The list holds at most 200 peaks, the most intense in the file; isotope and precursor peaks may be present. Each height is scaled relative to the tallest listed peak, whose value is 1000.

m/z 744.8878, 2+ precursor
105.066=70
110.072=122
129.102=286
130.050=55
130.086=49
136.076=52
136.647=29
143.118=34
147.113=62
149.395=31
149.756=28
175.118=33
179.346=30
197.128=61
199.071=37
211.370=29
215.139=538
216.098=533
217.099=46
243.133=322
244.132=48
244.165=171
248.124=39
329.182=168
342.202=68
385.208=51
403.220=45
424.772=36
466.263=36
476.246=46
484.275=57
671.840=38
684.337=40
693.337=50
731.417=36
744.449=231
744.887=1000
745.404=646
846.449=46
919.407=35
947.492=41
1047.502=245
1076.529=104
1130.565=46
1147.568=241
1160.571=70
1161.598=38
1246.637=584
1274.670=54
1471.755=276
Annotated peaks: y1 +K at 147.113 | y5 at 476.246 | y7 +RV at 731.417 | y8 +D at 846.449 | y9 +T at 947.492 | y10 +E at 1076.529 | y11 +A at 1147.568 | y12 +V at 1246.637 | b2 +EI at 243.133 | b3 +V at 342.202 | b13^2+ at 671.840 | y1-H2O at 129.102 | y1-NH3 at 130.086 | y2-NH3 at 244.132 | a2 at 215.139 | precursor^2+ at 744.887 | int TGG at 216.098 | int TGG iso1 at 217.099
Top hit: EIVAETDRVTGGNK
Probability correct: 98%
PTMs: none | Calculated monoisotopic mass: 1487.7580 Da | Mass error: +2.1 ppm | Explained intensity: 58% | Bonds covered: 8 of 13 | Organism: Nematostella vectensis | Neutral mass: 1487.761 Da | Residues whose order the peaks leave open: E1-I2, R8-V9, T10-N13

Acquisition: Organism of origin: Nematostella vectensis. Proteolysis was carried out with trypsin. Run on Q Exactive. The peak lists were processed by MaxQuant, which moves fragments of known charge to their 1+ m/z.